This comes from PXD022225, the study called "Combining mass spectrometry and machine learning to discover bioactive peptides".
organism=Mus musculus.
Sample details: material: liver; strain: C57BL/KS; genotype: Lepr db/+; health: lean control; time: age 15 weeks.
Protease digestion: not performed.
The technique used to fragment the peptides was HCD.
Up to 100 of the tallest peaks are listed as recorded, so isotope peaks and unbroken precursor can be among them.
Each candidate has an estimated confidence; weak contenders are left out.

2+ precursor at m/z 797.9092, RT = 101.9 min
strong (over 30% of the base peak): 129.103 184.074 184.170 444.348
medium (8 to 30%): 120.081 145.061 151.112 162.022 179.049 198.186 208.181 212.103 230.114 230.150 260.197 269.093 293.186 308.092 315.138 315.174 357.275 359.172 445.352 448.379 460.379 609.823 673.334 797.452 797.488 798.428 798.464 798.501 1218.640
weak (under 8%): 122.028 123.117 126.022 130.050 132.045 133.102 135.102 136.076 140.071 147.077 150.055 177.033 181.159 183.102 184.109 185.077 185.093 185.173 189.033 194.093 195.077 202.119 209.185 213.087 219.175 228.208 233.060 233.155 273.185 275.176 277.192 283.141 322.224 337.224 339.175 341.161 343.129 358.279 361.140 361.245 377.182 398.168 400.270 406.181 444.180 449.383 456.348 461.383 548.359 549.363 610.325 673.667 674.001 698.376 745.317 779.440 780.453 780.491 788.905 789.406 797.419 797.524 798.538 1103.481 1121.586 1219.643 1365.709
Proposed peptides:
* QTFPNADFAEITKL (0.99)
Modifications: none; Matched intensity: 16%; Bond coverage: 5 of 13; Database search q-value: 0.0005; Neutral mass: 1593.804 Da; Order not fixed by the main ion series: Q1-T2, N5-I11, K13-L14
Marked peaks: 260.20 -> y2, 361.25 -> y3, 1121.59 -> y10, 1218.64 -> y11, 609.82 -> y11++, 1365.71 -> y12, 230.11 -> b2, 377.18 -> b3, 212.10 -> b2-H2O, 213.09 -> b2-NH3, 359.17 -> b3-H2O, 1103.48 -> b10-H2O, 202.12 -> a2, 788.91 -> prec-H2O++, 120.08 -> imm(F), 610.33 -> y11++ isotope, 789.41 -> prec-H2O++ isotope, 1219.64 -> y11 isotope